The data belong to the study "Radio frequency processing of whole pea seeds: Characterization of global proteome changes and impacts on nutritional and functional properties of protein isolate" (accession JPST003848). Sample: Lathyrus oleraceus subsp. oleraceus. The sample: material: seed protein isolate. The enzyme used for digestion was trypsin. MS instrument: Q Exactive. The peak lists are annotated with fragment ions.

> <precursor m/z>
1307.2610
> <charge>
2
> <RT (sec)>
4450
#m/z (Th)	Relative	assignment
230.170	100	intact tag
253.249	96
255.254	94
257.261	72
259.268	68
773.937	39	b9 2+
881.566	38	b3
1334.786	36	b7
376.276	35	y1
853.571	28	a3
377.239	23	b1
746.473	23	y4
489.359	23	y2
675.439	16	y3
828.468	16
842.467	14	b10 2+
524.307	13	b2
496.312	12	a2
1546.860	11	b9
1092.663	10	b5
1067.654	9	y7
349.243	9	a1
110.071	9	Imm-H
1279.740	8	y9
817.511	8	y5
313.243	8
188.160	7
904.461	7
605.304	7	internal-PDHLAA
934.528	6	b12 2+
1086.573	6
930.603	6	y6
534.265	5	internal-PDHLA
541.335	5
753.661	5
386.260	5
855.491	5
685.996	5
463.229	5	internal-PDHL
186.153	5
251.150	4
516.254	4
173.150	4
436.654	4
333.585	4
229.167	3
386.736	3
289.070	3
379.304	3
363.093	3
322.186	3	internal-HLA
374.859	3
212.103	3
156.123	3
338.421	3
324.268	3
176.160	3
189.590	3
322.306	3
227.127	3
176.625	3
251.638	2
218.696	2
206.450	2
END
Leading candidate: [TMT6plex]-FFK[TMT6plex]PNLEPDHLAAWLK[TMT6plex] (almost certain, 99%)
Chemical formula: C118[13C]12H196N25[15N]3O28
Explained intensity: 51%
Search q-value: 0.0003